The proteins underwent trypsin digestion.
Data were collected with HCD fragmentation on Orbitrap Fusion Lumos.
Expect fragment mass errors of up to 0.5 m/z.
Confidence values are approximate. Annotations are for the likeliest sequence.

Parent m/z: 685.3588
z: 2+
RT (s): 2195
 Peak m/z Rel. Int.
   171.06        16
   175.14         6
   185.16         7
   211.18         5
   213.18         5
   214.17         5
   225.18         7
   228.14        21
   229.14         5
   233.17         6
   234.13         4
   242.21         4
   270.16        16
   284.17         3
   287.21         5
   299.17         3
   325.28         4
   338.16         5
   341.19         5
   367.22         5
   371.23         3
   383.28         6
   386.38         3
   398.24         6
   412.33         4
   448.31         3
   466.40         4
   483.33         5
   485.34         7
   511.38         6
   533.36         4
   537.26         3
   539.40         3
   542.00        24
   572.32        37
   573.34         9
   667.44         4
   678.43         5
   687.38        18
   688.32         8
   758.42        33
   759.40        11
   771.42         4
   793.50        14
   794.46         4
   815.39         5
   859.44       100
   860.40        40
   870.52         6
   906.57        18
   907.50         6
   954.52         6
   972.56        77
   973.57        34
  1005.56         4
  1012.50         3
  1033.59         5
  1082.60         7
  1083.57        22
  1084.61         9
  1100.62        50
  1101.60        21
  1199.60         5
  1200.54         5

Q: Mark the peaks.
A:
175.14 → y1
338.16 → y2
485.34 → y3
572.32 → y4
687.38 → y5
758.42 → y6
859.44 → y7
972.56 → y8
1100.62 → y9
1199.60 → y10
171.06 → b2
270.16 → b3
398.24 → b4
511.38 → b5
954.52 → y8-H2O
1082.60 → y9-H2O
1083.57 → y9-NH3
542.00 → y9-H2O++
242.21 → a3
483.33 → a5
573.34 → y4 M+1
688.32 → y5 M+1
759.40 → y6 M+1
860.40 → y7 M+1
973.57 → y8 M+1
1084.61 → y9-NH3 M+1
1101.60 → y9 M+1
1200.54 → y10 M+1

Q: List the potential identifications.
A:
  GLVQLTADSFYR (99%)

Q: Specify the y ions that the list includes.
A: y1, y2, y3, y4, y5, y6, y7, y8, y9 and y10.

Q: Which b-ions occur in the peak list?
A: b2, b3, b4 and b5.